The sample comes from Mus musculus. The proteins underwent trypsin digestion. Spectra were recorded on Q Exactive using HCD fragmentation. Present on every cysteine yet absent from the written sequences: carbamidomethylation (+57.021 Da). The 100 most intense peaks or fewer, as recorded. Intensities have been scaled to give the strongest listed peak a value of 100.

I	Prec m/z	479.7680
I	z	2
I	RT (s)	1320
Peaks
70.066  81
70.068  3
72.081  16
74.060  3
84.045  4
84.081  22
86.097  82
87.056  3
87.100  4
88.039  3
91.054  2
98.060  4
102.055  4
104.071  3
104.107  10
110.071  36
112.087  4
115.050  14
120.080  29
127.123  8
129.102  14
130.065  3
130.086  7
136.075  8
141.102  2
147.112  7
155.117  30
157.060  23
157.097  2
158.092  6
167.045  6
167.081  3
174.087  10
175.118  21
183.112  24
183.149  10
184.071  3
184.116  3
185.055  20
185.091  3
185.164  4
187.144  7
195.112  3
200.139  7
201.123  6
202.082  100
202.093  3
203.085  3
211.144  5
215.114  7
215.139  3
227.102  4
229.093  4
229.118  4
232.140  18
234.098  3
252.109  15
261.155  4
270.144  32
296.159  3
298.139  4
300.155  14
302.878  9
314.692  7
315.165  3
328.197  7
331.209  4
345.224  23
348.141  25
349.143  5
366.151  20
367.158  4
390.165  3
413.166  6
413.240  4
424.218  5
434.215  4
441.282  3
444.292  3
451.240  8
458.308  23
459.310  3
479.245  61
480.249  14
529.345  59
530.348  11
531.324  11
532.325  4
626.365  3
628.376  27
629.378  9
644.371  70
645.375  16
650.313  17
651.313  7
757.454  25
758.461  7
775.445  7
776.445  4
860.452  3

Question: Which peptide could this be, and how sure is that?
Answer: {"SNIDALLGR": "99%"}

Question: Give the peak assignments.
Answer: 86.097 [immonium L/I] | 87.056 [immonium N] | 87.100 [immonium L/I 13C] | 88.039 [immonium D] | 112.087 [immonium R-NH3] | 158.092 [y1-NH3] | 174.087 [a2] | 175.118 [y1] | 184.071 [b2-H2O] | 185.055 [b2-NH3] | 201.123 [int ID-CO] | 202.082 [b2] | 203.085 [b2 13C] | 215.114 [y2-NH3] | 229.118 [int ID] | 232.140 [y2] | 298.139 [b3-NH3] | 300.155 [int IDA] | 315.165 [b3] | 328.197 [y3-NH3] | 345.224 [y3] | 413.166 [b4-NH3] | 413.240 [int IDAL] | 441.282 [y4-NH3] | 458.308 [y4] | 459.310 [y4 13C] | 529.345 [y5] | 530.348 [y5 13C] | 626.365 [y6-H2O] | 644.371 [y6] | 645.375 [y6 13C] | 757.454 [y7] | 758.461 [y7 13C]

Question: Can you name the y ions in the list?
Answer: y1, y2, y3, y4, y5, y6 and y7.

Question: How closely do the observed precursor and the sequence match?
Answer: The calculated m/z is 479.7694, so the error is -3.0 ppm.